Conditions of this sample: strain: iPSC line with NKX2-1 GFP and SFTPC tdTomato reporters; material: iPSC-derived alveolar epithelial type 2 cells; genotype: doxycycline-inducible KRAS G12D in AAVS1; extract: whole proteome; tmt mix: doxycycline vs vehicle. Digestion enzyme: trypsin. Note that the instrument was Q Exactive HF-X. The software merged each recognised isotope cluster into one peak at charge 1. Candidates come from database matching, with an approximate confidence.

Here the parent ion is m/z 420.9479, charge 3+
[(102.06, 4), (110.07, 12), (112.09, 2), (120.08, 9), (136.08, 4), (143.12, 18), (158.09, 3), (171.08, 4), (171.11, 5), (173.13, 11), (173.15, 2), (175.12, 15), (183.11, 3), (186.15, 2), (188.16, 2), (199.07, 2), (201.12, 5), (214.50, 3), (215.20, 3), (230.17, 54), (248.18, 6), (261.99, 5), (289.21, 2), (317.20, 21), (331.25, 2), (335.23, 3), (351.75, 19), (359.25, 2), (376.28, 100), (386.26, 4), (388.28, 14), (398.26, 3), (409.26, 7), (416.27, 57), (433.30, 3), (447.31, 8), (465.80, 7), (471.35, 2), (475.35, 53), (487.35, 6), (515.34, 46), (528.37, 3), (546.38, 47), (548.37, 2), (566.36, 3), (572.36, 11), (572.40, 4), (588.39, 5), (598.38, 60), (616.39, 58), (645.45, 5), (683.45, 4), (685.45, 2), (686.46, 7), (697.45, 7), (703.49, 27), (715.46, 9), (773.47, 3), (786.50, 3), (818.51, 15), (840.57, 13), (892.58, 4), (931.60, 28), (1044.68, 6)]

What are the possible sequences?
#1 (+229.16)-SVVTVAVK(+229.16), probability 99%

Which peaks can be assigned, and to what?
143.12 = VA-28 internal, 171.11 = VA internal, 173.13 = VT-28 internal, 183.11 = VT-18 internal, 201.12 = VT internal, 230.17 = intact tag, 289.21 = a1, 317.20 = b1, 359.25 = y1-17, 376.28 = y1, 388.28 = a2, 398.26 = b2-18, 416.27 = b2, 475.35 = y2, 487.35 = a3, 515.34 = b3, 528.37 = y3-18, 546.38 = y3, 588.39 = a4, 598.38 = b4-18, 616.39 = b4, 645.45 = y4, 697.45 = b5-18, 715.46 = b5, 786.50 = b6

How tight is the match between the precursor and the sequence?
We calculate m/z 420.9479, so the error is 0.0 ppm.

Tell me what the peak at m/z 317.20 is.
The identity of the m/z 317.20 peak is b1: the first residue (S), charge 1+.

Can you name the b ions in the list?
b1, b2, b3, b4, b5 and b6.